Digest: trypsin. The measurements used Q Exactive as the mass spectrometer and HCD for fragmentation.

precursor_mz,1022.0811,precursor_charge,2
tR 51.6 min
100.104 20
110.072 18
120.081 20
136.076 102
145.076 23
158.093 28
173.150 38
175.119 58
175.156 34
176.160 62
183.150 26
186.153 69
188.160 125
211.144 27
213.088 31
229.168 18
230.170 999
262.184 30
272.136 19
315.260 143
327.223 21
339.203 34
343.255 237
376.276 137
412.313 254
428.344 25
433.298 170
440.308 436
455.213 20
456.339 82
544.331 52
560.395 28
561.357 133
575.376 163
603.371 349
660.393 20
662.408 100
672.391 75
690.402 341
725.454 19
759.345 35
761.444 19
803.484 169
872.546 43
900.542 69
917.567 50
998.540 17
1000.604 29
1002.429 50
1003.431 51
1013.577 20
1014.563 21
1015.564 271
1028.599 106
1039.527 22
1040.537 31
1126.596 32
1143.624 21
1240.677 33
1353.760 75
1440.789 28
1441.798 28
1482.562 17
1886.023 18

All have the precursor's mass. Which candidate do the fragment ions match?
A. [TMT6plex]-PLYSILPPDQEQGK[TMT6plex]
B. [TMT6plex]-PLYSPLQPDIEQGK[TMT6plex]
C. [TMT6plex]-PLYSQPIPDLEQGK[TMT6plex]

It is B, [TMT6plex]-PLYSPLQPDIEQGK[TMT6plex]. The b and y ion matches total 11 for A, 15 for B and 13 for C.

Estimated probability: 0.99
Explained peaks: y(1) +K[TMT6plex] (376.28) | y(2) +G (433.30) | y(3) +Q (561.36) | y(5) +IE (803.48) | y(7) +PD (1015.56) | y(8) +Q (1143.62) | y(11) +SPL (1440.79) | b(1) +[TMT6plex]-P (327.22) | b(2) +L (440.31) | b(3) +Y (603.37) | b(4) +S (690.40) | b(6) +PL (900.54) | b(7) +Q (1028.60) | b(9) +PD (1240.68) | b(10) +I (1353.76) | y(3)-NH3 (544.33) | y(7)-NH3 (998.54) | y(8)-NH3 (1126.60) | b(4)-H2O (672.39) | a(2) (412.31) | a(3) (575.38) | a(4) (662.41) | a(6) (872.55) | a(7) (1000.60) | p-NH3^2 (1013.58) | PL-CO internal (183.15) | PL internal (211.14) | PD internal (213.09) | PLQ internal (339.20) | PDIE internal (455.21) | Y immonium (136.08) | whole tag (230.17) | y(11) 13C (1441.80)